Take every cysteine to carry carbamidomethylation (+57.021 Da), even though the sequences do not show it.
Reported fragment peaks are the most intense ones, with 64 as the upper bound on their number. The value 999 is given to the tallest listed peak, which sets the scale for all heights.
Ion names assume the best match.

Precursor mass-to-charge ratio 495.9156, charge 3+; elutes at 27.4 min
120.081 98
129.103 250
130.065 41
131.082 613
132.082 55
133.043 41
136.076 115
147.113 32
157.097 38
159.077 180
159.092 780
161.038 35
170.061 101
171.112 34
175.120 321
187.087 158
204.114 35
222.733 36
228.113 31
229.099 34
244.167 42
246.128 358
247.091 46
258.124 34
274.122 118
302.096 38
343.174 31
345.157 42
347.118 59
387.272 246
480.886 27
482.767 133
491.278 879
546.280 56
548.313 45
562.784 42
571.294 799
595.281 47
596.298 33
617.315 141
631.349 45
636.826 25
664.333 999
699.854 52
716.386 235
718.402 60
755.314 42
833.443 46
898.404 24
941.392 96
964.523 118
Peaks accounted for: {"y10^2": 664.333, "y8^2": 491.278, "y9^2": 571.294, "Imm-W": 159.092, "a2": 131.082, "y1": 175.120, "y3": 387.272, "b2": 159.077, "y8-NH3^2": 482.767, "y8-NH3": 964.523, "int. WC": 347.118, "y11^2": 699.854, "int. PPRED": 595.281, "y5": 631.349, "b3": 345.157, "y9-NH3^2": 562.784, "Imm-C(cam)": 133.043, "int. AW": 258.124}
Candidate peptides:
  SAWCPPREDVLR (0.99)
PTMs: only the fixed ones; Precursor error: +3.7 ppm; Share of listed intensity explained: 68%; Species: Verticillium dahliae; Precursor neutral mass: 1484.725 Da

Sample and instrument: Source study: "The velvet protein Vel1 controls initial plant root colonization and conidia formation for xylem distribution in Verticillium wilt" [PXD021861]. Biological source: Verticillium dahliae JR2. Sample details: strain: JR2; material: vegetative mycelium; medium: potato dextrose medium; time: 72 h growth; extract: GFP-Trap affinity pull-down eluate. Enzyme: trypsin. Spectra were recorded on Q Exactive HF using HCD fragmentation.